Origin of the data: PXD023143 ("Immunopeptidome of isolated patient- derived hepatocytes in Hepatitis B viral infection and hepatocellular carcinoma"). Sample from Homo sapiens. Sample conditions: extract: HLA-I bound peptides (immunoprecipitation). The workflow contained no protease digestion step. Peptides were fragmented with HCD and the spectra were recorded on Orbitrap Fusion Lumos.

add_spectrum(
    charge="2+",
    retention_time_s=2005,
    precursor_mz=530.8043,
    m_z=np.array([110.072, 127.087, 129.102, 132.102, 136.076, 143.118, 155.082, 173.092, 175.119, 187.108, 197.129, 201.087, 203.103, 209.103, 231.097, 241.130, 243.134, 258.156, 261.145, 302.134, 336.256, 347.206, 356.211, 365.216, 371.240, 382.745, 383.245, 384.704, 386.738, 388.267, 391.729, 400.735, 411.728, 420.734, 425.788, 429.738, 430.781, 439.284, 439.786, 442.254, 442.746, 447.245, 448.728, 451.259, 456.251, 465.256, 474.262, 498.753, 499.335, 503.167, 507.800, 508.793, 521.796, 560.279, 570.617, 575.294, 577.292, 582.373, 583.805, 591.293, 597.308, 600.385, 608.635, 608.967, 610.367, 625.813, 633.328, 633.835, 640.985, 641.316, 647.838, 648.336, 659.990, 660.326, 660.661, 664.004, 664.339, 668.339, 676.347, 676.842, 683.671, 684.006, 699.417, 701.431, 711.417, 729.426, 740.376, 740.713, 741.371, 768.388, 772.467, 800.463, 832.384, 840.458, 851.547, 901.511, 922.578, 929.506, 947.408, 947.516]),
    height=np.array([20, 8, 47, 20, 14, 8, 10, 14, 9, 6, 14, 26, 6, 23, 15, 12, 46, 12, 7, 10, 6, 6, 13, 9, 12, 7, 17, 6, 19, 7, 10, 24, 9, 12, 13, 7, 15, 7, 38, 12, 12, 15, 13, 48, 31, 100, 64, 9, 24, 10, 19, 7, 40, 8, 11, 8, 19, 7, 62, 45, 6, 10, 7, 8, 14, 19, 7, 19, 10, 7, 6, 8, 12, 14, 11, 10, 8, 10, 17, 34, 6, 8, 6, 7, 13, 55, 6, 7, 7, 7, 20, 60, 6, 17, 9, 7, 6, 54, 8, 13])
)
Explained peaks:
132.102,y1+ +I
261.145,y2+ +E
258.156,b2+ +TR
371.240,b3+ +L
499.335,b4+ +K
600.385,b5+ +T
729.426,b6+ +E
365.216,b6++
800.463,b7+ +A
400.735,b7++
929.506,b8+ +E
465.256,b8++
243.134,y2-H2O+
241.130,b2-NH3+
582.373,b5-H2O+
711.417,b6-H2O+
356.211,b6-H2O++
391.729,b7-H2O++
456.251,b8-H2O++
701.431,a6+
772.467,a7+
901.511,a8+
521.796,precursor-H2O++
302.134,int. TEA
Proposed peptides:
1) TRLKTEAEI [near certain, 99%]
Mods: none; Elemental formula: C45H81N13O16; Protein: Plectin (PLEC, Q15149); Position in protein: 1983-1991; Organism: Homo sapiens; Measured neutral mass: 1059.594 Da